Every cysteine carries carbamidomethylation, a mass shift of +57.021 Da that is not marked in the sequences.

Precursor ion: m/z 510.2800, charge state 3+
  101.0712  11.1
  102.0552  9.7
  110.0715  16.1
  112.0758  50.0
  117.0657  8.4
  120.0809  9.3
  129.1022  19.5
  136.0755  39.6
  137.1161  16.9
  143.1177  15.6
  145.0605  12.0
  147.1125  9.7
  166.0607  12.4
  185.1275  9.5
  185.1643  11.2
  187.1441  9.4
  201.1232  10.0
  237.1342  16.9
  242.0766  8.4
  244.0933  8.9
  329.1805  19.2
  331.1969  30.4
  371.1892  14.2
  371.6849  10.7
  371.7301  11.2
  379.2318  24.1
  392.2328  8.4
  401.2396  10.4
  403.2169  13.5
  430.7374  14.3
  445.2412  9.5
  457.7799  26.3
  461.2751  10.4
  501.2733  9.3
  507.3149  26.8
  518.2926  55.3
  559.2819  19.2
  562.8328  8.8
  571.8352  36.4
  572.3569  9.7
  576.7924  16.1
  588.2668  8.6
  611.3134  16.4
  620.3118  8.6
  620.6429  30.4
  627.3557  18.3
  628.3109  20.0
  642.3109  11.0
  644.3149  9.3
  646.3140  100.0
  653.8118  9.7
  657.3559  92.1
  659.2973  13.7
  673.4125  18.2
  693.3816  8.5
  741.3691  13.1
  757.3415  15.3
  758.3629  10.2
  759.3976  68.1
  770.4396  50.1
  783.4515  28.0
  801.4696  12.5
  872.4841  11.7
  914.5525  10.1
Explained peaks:
147.1125  y1 +K
331.1969  y3 +PS
445.2412  y4 +N
559.2819  y5 +N
646.3140  y6 +S
759.3976  y7 +L
872.4841  y8 +I
657.3559  b6
329.1805  b6++
770.4396  b7 +I
129.1022  y1-H2O
371.6849  y7-NH3++
102.0552  Imm-E
Interpretation: [+42.0106]-TKEAGKILSNNPSK, very strong
Calculated mass: 1527.8257 Da; Precursor error: -4.9 ppm; Explained intensity: 35%; Cleavages seen: 7 of 13; Protein: Glutathione synthetase (GSS, P48637); Protein positions: 173-186; Precursor neutral mass: 1527.818 Da; Order not fixed by the main ion series: T1-K6, P12-S13

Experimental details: The sample material stems from Homo sapiens. Cleaved with trypsin. Fragmentation technique: HCD.